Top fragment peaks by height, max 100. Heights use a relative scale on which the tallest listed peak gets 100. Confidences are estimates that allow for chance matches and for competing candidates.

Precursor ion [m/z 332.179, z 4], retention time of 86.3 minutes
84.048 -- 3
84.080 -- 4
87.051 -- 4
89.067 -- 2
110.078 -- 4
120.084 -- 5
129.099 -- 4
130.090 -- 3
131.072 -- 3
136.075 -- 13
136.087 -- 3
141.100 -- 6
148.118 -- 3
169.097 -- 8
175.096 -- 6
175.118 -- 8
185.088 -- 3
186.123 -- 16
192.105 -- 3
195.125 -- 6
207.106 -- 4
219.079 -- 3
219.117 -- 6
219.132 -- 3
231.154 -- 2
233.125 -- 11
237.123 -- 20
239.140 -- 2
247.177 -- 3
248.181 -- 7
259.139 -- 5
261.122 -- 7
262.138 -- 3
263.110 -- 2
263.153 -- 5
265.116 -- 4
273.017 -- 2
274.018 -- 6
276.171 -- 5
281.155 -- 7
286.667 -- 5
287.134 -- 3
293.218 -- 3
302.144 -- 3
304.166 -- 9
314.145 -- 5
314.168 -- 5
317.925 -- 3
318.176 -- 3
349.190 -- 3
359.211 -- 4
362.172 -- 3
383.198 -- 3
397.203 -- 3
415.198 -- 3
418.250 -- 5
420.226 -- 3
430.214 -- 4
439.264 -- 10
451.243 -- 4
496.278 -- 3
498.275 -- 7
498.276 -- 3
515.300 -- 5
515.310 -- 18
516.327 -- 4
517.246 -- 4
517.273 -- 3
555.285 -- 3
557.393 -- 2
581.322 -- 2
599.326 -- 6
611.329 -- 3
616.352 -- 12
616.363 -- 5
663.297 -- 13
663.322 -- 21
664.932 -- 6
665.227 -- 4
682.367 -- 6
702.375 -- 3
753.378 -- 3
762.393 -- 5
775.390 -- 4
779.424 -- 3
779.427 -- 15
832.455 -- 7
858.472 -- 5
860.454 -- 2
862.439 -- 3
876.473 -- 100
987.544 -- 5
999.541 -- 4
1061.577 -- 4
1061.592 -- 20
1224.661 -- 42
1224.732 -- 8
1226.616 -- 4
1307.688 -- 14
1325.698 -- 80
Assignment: [Carbamidomethyl]-TYKPYTPSRR
Estimated probability: 70%
Alternatives: TYK[Carbamidomethyl]PYTPSRR, 20%
From protein: Large ribosomal subunit protein uL2 (rplB, P56030) | Location: 5-14 | Measured neutral mass: 1324.687 Da
Assigned peaks under the best match: {"175.118": "y1", "418.250": "y3", "515.310": "y4", "616.352": "y5", "779.424": "y6", "876.473": "y7", "498.276": "y4-NH3", "599.326": "y5-NH3", "762.393": "y6-NH3", "858.472": "y7-H2O", "430.214": "y7-NH3++", "987.544": "y8-NH3", "397.203": "b6-H2O++", "1325.698": "p", "362.172": "int. PYT", "84.080": "imm. K-NH3", "136.075": "imm. Y"}

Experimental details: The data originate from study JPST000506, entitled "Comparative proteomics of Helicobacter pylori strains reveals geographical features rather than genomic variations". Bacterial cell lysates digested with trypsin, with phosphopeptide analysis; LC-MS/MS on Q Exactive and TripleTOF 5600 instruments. The sample: organism: Helicobacter pylori. The digestion used trypsin.